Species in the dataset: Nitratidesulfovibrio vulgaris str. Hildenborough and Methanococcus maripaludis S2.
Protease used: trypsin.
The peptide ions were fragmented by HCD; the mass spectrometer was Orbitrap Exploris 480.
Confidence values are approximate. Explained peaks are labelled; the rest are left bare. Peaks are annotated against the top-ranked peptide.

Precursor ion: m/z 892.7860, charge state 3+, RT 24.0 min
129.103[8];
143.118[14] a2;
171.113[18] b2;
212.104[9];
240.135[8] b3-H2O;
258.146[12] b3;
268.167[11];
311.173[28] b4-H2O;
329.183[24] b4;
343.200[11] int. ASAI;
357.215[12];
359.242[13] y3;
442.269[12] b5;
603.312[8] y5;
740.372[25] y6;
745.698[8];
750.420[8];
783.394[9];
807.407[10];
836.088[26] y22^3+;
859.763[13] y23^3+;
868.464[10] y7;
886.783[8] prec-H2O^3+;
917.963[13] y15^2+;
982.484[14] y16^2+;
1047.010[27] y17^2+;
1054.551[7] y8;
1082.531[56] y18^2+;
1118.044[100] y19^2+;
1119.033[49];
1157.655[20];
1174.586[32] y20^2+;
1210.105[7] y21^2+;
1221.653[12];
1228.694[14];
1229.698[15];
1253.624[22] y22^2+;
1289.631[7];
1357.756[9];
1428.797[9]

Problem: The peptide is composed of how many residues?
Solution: 24 residues in total.

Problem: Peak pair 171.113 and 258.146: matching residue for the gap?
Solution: The separation is 87.033, consistent with serine (S) at residue mass 87.032.

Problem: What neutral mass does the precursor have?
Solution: The neutral mass is 2675.336 Da, from (m/z − 1.00728) × 3.

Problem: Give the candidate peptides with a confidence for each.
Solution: VASAIAAEETKYEASTWKHEDLAR (99%)